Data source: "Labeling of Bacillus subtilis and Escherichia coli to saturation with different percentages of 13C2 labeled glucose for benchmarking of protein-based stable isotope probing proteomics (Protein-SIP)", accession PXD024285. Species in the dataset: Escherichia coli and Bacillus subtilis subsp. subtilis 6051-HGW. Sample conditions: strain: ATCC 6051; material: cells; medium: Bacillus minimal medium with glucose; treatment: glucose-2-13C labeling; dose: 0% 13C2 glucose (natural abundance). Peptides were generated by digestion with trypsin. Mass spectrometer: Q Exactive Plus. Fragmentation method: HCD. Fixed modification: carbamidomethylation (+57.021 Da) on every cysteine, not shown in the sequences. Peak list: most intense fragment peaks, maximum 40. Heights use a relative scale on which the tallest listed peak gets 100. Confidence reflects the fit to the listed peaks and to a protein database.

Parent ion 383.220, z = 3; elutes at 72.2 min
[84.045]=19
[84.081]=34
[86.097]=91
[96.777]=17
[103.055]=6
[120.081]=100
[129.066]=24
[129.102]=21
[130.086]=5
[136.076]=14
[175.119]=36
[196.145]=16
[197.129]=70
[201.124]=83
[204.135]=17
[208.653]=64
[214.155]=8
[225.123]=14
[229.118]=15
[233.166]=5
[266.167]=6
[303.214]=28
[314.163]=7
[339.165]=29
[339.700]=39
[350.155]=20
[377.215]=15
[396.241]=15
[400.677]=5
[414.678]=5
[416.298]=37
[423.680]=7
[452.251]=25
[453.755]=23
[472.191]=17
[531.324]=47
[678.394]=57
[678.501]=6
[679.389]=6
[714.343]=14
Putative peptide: QIDIFDIKR (almost certain)
Formula: C52H86N14O15; Monoisotopic mass: 1146.6397 Da; Matched intensity: 75%; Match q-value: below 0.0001; Protein: Immunity protein YqcF (yqcF, P45941); Protein's organism: Bacillus subtilis
Fragment matches:
[84.045]=19 "imm. Q-NH3"
[84.081]=34 "imm. K-NH3"
[86.097]=91 "imm. L/I"
[96.777]=17 "unassigned"
[103.055]=6 "unassigned"
[120.081]=100 "imm. F"
[129.066]=24 "unassigned"
[129.102]=21 "unassigned"
[130.086]=5 "unassigned"
[136.076]=14 "unassigned"
[175.119]=36 "y1"
[196.145]=16 "unassigned"
[197.129]=70 "unassigned"
[201.124]=83 "internal ID-CO"
[204.135]=17 "unassigned"
[208.653]=64 "y3^2"
[214.155]=8 "a2"
[225.123]=14 "b2-NH3"
[229.118]=15 "internal ID"
[233.166]=5 "unassigned"
[266.167]=6 "y4^2"
[303.214]=28 "y2"
[314.163]=7 "unassigned"
[339.165]=29 "b3-H2O"
[339.700]=39 "y5^2"
[350.155]=20 "unassigned"
[377.215]=15 "parent-H2O^3"
[396.241]=15 "y6^2"
[400.677]=5 "unassigned"
[414.678]=5 "unassigned"
[416.298]=37 "y3"
[423.680]=7 "unassigned"
[452.251]=25 "b4-H2O"
[453.755]=23 "y7^2"
[472.191]=17 "unassigned"
[531.324]=47 "y4"
[678.394]=57 "y5"
[678.501]=6 "unassigned"
[679.389]=6 "unassigned"
[714.343]=14 "b6-H2O"